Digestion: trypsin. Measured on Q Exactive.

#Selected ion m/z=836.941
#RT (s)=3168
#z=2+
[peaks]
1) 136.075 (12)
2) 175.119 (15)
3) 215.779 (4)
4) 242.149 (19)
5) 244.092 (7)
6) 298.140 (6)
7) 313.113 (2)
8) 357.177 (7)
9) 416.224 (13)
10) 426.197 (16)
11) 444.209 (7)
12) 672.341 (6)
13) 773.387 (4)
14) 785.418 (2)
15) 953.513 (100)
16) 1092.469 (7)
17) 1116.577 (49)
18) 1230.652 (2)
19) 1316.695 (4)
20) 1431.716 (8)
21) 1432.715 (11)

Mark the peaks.
y1 at 175.119, y4 at 416.224, y6 at 672.341, y7 at 785.418, y9 at 953.513, y10 at 1116.577, y12 at 1316.695, y13 at 1431.716, b2 at 242.149, b3 at 357.177, b4 at 444.209, b4-H2O at 426.197, int QD at 244.092, imm. Y at 136.075, y13 13C at 1432.715

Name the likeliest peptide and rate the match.
IQDSIYPAIQQPGSR (0.99)